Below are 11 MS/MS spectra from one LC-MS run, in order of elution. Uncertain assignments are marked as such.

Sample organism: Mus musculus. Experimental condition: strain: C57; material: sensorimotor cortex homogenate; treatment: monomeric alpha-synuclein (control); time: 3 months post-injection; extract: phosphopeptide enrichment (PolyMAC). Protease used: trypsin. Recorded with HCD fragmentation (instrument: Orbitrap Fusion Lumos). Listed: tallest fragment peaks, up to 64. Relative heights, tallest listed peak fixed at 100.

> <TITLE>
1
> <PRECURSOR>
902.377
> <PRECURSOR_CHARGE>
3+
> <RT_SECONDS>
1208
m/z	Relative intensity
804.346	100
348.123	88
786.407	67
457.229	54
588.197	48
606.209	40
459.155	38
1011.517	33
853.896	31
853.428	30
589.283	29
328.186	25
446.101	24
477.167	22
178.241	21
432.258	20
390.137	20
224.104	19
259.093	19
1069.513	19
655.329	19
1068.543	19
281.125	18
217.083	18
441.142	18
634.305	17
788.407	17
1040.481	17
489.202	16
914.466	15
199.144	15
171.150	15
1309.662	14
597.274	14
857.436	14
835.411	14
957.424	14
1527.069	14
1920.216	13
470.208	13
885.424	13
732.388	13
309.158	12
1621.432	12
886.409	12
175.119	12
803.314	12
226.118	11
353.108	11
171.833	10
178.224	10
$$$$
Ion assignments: y1 +R 175.119; y3 +KE 432.258; y7 786.407; y8 +A 857.436; y9 +G 914.466; y10 +P 1011.517; y11 +G 1068.543; y14 +PGS 1309.662; y14²⁺ 655.329; y24²⁺ 1040.481
Peptide call: S[Phospho]C[Carbamidomethyl]SGPGPGSSSGSGPGPGSGPGAPAADKER (0.45); SC[Carbamidomethyl]S[Phospho]GPGPGSSSGSGPGPGSGPGAPAADKER (0.30)
The doubt is over which residue is modified.

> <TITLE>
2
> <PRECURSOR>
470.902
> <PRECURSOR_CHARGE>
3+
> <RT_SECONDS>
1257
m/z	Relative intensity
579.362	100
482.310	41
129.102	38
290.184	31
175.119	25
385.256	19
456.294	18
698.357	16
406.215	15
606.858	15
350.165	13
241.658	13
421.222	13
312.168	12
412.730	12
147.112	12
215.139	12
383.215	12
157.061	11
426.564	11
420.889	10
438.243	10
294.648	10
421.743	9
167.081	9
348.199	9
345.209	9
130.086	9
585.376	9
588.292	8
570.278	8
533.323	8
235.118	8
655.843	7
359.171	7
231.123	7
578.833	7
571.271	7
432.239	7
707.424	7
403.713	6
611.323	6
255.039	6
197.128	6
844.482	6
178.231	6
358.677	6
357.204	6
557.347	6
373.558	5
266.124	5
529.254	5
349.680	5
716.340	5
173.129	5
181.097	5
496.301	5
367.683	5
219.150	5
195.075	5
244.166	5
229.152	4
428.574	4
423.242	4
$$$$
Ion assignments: y1 +R 175.119; y3 +PI 385.256; y4 +P 482.310; y4²⁺ 241.658; y5 +P 579.362; y5²⁺ 290.184; y6 +Q 707.424; y7 +H 844.482; y10²⁺ +PSK 578.833; b2 +SS[Phospho] 255.039; b2-H3PO4 157.061; b7-H3PO4²⁺ 367.683; p-H3PO4³⁺ 438.243
Peptide call: SS[Phospho]PSKHQPPPIR (0.75); S[Phospho]SPSKHQPPPIR (0.25)
The doubt is over which residue is modified.

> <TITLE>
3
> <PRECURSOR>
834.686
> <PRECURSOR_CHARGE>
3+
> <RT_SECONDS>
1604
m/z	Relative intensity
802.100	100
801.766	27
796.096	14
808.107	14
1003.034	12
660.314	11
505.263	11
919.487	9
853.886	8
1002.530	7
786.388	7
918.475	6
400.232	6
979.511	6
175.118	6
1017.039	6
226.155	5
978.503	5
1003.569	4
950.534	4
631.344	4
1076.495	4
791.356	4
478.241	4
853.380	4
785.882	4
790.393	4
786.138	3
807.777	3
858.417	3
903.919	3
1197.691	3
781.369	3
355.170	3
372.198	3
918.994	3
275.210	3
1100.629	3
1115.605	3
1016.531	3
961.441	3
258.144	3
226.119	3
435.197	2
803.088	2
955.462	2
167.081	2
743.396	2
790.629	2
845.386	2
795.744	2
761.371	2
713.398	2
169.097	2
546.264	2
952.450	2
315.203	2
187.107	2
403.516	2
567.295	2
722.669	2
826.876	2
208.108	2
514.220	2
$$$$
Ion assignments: y3 +C[Carbamidomethyl]QK 435.197; y5 +PQ 660.314; y6 +T 761.371; y7 +P 858.417; y8 +P 955.462; y8²⁺ 478.241; b5 514.220; y2-NH3 258.144; b2-H2O 167.081
Peptide call: SPSQNSQQSFDSSS[Phospho]PPTPQC[Carbamidomethyl]QK (0.45); SPSQNSQQSFDSS[Phospho]SPPTPQC[Carbamidomethyl]QK (0.15); SPSQNSQQSFDS[Phospho]SSPPTPQC[Carbamidomethyl]QK (0.10); S[Phospho]PSQNSQQSFDSSSPPTPQC[Carbamidomethyl]QK (0.10)
The doubt is over which residue is modified.

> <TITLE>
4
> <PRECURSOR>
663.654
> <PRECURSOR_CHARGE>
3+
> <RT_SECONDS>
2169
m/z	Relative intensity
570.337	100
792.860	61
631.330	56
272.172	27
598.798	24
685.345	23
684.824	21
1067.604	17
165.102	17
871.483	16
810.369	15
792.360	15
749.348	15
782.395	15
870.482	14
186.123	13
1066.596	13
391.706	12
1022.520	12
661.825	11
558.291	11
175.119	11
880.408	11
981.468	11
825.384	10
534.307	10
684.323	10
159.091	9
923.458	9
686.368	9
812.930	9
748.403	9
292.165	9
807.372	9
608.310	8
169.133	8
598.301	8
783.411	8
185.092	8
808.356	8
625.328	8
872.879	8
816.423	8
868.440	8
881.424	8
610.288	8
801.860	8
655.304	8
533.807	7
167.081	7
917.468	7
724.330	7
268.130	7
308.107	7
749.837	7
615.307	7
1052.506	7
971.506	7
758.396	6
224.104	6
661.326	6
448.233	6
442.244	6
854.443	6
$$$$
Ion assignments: y1 +R 175.119; y6 570.337; y9 +GKD 870.482; y11 +PV 1066.596; y11²⁺ 533.807; y17-NH3²⁺ 854.443; b2-H3PO4 167.081; b3-H3PO4 268.130; b6-H3PO4 610.288; b7-H3PO4 724.330; b8-H3PO4 825.384; b13-H3PO4²⁺ 661.326; b14-H2O²⁺ 749.837; internal PTENVN 655.304; y11 13C 1067.604
Peptide call: S[Phospho]PTENVNTPVGKDPGLAGR (0.75); SPT[Phospho]ENVNTPVGKDPGLAGR (0.10); SPTENVNT[Phospho]PVGKDPGLAGR (0.05)
The doubt is over which residue is modified.

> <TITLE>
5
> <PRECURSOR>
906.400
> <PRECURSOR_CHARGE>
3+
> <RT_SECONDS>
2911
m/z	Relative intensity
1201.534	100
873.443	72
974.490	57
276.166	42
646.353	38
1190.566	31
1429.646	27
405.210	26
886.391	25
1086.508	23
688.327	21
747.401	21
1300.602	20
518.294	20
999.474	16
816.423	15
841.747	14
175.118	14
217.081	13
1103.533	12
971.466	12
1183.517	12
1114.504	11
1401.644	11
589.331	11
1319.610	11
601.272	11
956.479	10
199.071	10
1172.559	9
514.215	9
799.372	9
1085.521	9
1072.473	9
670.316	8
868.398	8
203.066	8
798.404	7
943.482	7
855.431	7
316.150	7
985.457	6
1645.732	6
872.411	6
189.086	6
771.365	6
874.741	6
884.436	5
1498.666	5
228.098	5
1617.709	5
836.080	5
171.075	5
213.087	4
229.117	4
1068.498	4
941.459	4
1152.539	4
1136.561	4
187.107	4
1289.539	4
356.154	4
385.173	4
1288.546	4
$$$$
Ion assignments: y1 +R 175.118; y2 +T 276.166; y3 +E 405.210; y4 +L 518.294; y5 +A 589.331; y6 +G 646.353; y7 +T 747.401; y10 +TGS[Phospho] 1072.473; y12 +SE 1288.546; b2 +SD 203.066; b3 +I 316.150; b6 +SER 688.327; b8 +PS 872.411; b10 +VD 1086.508; b11 +D 1201.534; b11²⁺ 601.272; b12 +V 1300.602; b13 +E 1429.646; b15 +SE 1645.732; y8-H3PO4 816.423; y9-H3PO4 873.443; y10-H3PO4 974.490; y11-H3PO4 1103.533; y12-H3PO4 1190.566; y13-H3PO4 1319.610; y22-H3PO4²⁺ 1152.539; b4-H2O 385.173; b5-H2O 514.215; b6-H2O 670.316; b10-H2O 1068.498; b11-H2O 1183.517; b14-H2O 1498.666; a13 1401.644; internal SV 187.107; internal SE-CO 189.086; internal SE-H2O 199.071; internal SE 217.081; internal DI 229.117; y12 13C 1289.539
Peptide call: SDISERPSVDDVESETGS[Phospho]TGALETR (0.98)
Matched intensity: 78%

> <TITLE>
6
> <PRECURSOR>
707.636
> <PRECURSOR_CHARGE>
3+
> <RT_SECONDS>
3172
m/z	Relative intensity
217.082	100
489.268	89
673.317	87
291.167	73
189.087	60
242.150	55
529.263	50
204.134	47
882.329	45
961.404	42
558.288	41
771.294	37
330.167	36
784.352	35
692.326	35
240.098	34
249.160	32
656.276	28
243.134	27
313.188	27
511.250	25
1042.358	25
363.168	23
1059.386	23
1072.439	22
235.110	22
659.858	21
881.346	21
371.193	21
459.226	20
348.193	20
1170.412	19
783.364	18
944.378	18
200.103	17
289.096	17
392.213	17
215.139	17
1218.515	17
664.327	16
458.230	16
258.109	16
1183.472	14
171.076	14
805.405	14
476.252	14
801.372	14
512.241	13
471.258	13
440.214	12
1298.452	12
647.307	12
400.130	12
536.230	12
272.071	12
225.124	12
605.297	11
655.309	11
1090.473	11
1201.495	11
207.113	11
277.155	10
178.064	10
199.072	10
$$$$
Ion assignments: y2 +GK 204.134; y3 +S 291.167; y4 +T 392.213; y5 +P 489.268; y7 +DS[Phospho] 771.294; y9 +C[Carbamidomethyl]Q 1059.386; b2 +SE 217.082; b3 +L 330.167; b4 +Q 458.230; b5 +A 529.263; b6 +Y 692.326; b7 +I 805.405; y5-H2O 471.258; y6-H3PO4 558.288; y7-H3PO4 673.317; y8-H3PO4 801.372; y8-H2O 881.346; y8-NH3 882.329; y9-H3PO4 961.404; y9-NH3 1042.358; y10-NH3 1170.412; y11-H3PO4 1218.515; b2-H2O 199.072; b4-H2O 440.214; b5-H2O 511.250; b5-NH3 512.241; a2 189.087; a6 664.327; internal QA 200.103; internal AY-CO 207.113; internal EL-CO 215.139; internal EL-H2O 225.124; internal AY 235.110; internal EQ-H2O 240.098; internal LQ 242.150; internal EL 243.134; internal YI-CO 249.160; internal EQ 258.109; internal YI 277.155; internal QC[Carbamidomethyl] 289.096; internal LQA 313.188; internal AYI 348.193; internal QAY 363.168; internal ELQ 371.193; internal LQAY 476.252
Peptide call: SELQAYIEQC[Carbamidomethyl]QDS[Phospho]PTSGK (0.99)
Matched intensity: 82%

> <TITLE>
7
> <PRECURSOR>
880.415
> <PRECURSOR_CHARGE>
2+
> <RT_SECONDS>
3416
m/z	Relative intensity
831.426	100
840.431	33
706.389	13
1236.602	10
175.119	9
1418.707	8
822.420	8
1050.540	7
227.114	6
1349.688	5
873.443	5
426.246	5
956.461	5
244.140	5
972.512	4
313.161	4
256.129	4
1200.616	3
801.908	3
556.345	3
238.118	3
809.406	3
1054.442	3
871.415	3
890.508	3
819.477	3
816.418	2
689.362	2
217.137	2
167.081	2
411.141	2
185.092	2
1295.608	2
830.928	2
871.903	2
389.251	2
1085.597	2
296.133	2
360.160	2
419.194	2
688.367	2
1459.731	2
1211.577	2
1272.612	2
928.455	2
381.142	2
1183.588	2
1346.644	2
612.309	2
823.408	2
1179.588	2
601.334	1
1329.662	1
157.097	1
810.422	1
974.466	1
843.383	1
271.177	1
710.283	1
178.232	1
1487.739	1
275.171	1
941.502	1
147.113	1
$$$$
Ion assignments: y1 +R 175.119; y6 706.389; y7 +L 819.477; y8 +A 890.508; y9 +C[Carbamidomethyl] 1050.540; y10 +E 1179.588; y11 +G 1236.602; y12 +I 1349.688; b2 +SR 244.140; b3 +S[Phospho] 411.141; b6 +IGE 710.283; b9 +C[Carbamidomethyl]AL 1054.442; y2-NH3 271.177; y6-NH3 689.362; y13-H3PO4 1418.707; b2-NH3 227.114; b3-H3PO4 313.161; b4-H3PO4 426.246; b6-H3PO4 612.309; b8-H3PO4 843.383; b9-H3PO4 956.461; b12-H3PO4 1211.577; b14-H3PO4 1487.739; p-H3PO4²⁺ 831.426; p-H2O²⁺ 871.415; p-NH3²⁺ 871.903; internal PS-CO 157.097; internal PS-H2O 167.081; internal PS 185.092; internal PSA-H2O 238.118; internal PSA 256.129; internal PSAY 419.194
Peptide call: SRS[Phospho]IGEC[Carbamidomethyl]ALPSAYIR (0.99)
Matched intensity: 68%

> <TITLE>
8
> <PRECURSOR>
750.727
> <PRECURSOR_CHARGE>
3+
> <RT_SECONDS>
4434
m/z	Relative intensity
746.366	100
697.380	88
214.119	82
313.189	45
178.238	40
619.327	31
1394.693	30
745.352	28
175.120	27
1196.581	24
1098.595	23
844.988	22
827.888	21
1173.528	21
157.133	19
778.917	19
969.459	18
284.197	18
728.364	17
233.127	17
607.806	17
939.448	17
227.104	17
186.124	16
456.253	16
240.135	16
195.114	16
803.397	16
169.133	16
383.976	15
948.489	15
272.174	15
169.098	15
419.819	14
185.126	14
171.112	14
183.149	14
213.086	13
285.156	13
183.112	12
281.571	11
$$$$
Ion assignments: y5 619.327; y10 1196.581; y12 +PT 1394.693; y13²⁺ +P 746.366; y14²⁺ +Y 827.888; b2 +VN 214.119; b3 +V 313.189; y10-H3PO4 1098.595; y13-H3PO4²⁺ 697.380; y14-H3PO4²⁺ 778.917; a2 186.124; internal VA 171.112; internal PP 195.114; internal VAL 284.197; internal NVA 285.156
Peptide call: VNVALVYPPTPTVIS[Phospho]PC[Carbamidomethyl]SKK (0.85)
Matched intensity: 54%

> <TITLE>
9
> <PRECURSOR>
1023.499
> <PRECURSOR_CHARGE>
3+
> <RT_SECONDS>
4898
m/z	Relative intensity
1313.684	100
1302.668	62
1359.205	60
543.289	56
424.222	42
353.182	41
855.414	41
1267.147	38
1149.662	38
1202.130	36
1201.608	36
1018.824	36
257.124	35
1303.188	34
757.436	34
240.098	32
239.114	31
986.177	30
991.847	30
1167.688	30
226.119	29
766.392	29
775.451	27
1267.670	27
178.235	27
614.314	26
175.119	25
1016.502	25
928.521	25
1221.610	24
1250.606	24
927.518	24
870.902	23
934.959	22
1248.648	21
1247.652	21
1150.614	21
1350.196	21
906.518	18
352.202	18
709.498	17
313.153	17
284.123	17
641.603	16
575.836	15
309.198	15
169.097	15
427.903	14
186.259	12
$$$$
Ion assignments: y1 +R 175.119; y5 543.289; y9 927.518; y13 1313.684; b2 +[Gln->pyro-Glu]-QQ 240.098; b3 +I 353.182; b4 +A 424.222; y9 13C 928.521
Peptide call: [Gln->pyro-Glu]-QQIAM[Oxidation]SAIVRS[Phospho]PEHQPSAMSLLAPPSSR (0.45); [Gln->pyro-Glu]-QQIAM[Oxidation]S[Phospho]AIVRSPEHQPSAMSLLAPPSSR (0.35); [Gln->pyro-Glu]-QQIAMS[Phospho]AIVRSPEHQPSAM[Oxidation]SLLAPPSSR (0.05)
The doubt is over which residue is modified.

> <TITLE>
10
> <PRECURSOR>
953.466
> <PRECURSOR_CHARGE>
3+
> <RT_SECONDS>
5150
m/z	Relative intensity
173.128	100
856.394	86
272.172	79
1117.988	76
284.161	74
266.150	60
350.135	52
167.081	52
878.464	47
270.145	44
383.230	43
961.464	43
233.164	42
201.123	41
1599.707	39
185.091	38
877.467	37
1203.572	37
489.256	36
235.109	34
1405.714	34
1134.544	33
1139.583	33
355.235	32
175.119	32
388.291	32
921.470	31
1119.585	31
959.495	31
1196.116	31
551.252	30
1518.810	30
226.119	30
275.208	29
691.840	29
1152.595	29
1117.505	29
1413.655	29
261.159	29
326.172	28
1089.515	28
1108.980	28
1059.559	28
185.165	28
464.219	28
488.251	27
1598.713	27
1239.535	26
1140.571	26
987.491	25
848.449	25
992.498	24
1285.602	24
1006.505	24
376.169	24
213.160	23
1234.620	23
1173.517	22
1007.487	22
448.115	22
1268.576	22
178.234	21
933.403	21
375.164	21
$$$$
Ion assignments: y2 +KK 275.208; y3 +I 388.291; y8 877.467; y10 +KN 1119.585; y11 +D 1234.620; b2 +SL 201.123; b3-H3PO4 270.145; a2 173.128
Peptide call: SLS[Phospho]TSGESLYHVLGLDKNATSDDIKK (0.30); SLSTSGESLY[Phospho]HVLGLDKNATSDDIKK (0.20); SLSTS[Phospho]GESLYHVLGLDKNATSDDIKK (0.15); SLST[Phospho]SGESLYHVLGLDKNATSDDIKK (0.10)
The doubt is over which residue is modified.

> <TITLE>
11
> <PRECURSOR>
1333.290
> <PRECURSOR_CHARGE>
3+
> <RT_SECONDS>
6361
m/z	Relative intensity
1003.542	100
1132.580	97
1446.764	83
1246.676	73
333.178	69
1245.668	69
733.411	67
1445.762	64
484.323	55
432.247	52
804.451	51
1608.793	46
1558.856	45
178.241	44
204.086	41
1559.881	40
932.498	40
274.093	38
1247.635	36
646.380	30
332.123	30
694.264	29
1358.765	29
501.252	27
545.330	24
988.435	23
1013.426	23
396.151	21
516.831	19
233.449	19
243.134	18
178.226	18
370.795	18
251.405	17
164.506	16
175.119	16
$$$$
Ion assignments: y3 +GEK 333.178; y4 +V 432.247; y5 +L 545.330; y6 +T 646.380; y7 +S 733.411; y8 +A 804.451; y9 +Q 932.498; y10 +A 1003.542; y11 +E 1132.580; y12 +L 1245.668; y13 +I 1358.765; y14 +S 1445.762; y15 +L 1558.856; b6 694.264; b3-H2O 332.123; internal LE 243.134; y12 13C 1246.676; y14 13C 1446.764
Peptide call: DSFSQESS[Phospho]PSS[Phospho]PSDLAKLESTVLSILEAQASTLVGEK (0.25); DSFSQESS[Phospho]PS[Phospho]SPSDLAKLESTVLSILEAQASTLVGEK (0.05); DSFSQESS[Phospho]PSSPS[Phospho]DLAKLESTVLSILEAQASTLVGEK (0.05); DSFSQESSPS[Phospho]S[Phospho]PSDLAKLESTVLSILEAQASTLVGEK (0.05)
The doubt is over which residue is modified.